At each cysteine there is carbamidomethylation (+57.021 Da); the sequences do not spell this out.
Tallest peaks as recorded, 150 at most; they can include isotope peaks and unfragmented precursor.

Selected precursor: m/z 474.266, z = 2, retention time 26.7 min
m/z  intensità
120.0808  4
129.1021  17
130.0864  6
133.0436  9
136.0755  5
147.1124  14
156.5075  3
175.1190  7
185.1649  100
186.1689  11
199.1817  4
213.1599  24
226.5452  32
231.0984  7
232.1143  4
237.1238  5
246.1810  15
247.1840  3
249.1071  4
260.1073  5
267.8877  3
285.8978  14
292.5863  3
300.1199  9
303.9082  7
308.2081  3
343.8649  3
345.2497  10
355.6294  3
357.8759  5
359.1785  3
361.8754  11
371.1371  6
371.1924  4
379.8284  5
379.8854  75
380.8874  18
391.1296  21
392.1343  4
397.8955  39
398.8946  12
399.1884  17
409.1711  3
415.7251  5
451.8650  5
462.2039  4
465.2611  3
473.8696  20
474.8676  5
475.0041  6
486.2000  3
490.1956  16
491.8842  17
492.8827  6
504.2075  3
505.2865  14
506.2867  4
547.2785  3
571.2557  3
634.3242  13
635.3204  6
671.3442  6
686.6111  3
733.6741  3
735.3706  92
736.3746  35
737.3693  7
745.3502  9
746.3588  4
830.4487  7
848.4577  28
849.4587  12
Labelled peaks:
y1+ 147.1124
y2+ 246.1810
y3+ 345.2497
y5+ 634.3242
y6+ 735.3706
y7+ 848.4577
b2+ 213.1599
y1-H2O+ 129.1021
y1-NH3+ 130.0864
y7-H2O+ 830.4487
y7-H2O++ 415.7251
a2+ 185.1649
parent-H2O++ 465.2611
TE internal 231.0984
CV internal 260.1073
TEC internal 391.1296
TECV internal 490.1956
imm. C(cam) 133.0436
a2+ isotope 186.1689
y2+ isotope 247.1840
TEC internal isotope 392.1343
y6+ isotope 736.3746
y7+ isotope 849.4587
First choice: VLTECVVK
Confidence: 99%
Modifications: only the fixed ones | Monoisotopic mass: 946.5158 Da | Matched intensity: 51% | Cleavages seen: 6 of 7 | Observed mass: 946.517 Da

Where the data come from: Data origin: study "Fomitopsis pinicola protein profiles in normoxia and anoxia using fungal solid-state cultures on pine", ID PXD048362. Taxon: Fomitopsis pinicola. Proteins were proteolysed with trypsin. Mass spectrometer: Orbitrap Exploris 480.